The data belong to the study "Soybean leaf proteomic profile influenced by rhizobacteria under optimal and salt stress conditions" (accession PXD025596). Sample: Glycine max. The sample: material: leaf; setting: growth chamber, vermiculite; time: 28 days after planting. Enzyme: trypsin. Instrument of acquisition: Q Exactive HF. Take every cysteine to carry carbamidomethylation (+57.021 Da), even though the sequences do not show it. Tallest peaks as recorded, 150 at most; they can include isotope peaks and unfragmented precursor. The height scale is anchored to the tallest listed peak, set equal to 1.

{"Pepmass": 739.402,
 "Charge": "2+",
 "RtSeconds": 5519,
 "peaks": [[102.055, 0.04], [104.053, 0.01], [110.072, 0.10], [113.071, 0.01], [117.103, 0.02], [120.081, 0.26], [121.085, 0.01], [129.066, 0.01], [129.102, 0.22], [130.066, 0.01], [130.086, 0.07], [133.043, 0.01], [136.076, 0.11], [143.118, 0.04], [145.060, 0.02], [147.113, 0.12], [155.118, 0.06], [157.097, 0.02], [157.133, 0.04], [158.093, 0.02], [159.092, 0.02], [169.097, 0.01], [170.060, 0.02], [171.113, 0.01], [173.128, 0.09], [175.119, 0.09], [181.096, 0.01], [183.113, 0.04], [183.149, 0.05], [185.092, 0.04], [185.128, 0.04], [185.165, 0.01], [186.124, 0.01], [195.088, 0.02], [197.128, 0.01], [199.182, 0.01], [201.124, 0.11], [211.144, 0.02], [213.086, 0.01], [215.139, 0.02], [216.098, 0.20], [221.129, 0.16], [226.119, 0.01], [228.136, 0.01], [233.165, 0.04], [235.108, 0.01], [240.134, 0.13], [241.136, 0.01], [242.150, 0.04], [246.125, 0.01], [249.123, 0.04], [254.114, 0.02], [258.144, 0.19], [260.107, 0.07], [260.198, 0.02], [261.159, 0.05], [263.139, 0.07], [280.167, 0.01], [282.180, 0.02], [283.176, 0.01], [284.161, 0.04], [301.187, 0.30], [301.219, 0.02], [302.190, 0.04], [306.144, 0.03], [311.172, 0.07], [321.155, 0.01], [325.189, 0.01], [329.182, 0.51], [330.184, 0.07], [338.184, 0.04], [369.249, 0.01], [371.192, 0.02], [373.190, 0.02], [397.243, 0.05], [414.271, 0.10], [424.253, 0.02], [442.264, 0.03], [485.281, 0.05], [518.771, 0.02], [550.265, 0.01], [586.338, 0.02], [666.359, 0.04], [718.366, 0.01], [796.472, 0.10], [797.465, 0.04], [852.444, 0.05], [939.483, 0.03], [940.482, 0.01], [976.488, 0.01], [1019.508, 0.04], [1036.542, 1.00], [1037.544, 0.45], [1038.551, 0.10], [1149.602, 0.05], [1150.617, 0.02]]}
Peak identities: 175.12 is y1 +R; 338.18 is y2 +Y; 666.36 is y5 +SQI; 852.44 is y7 +SV; 939.48 is y8 +S; 1036.54 is y9 +P; 518.77 is y9^2; 201.12 is b2 +LS; 258.14 is b3 +G; 329.18 is b4 +A; 442.26 is b5 +I; 158.09 is y1-NH3; 321.16 is y2-NH3; 1019.51 is y9-NH3; 183.11 is b2-H2O; 240.13 is b3-H2O; 311.17 is b4-H2O; 424.25 is b5-H2O; 173.13 is a2; 301.19 is a4; 414.27 is a5; 129.07 is int. GA; 145.06 is int. SG; 157.10 is int. PS-CO; 157.13 is int. AI-CO; 183.15 is int. IP-CO; 185.09 is int. PS; 185.13 is int. AI; 211.14 is int. IP; 216.10 is int. SQ; 242.15 is int. QI; 282.18 is int. AIP; 371.19 is int. PSSV; 136.08 is imm Y; 241.14 is b3-H2O isotope; 302.19 is a4 isotope; 330.18 is b4 isotope; 940.48 is y8 isotope; 1037.54 is y9 isotope; 1038.55 is y9 2nd isotope
Top candidate: LSGAIPSSVSQIYR
Probability correct: 99%
Modifications: none
Monoisotopic mass: 1476.7936 Da
Cleavages seen: 9 of 13
Order taken from the database: L1-S2, S8-V9, S10-I12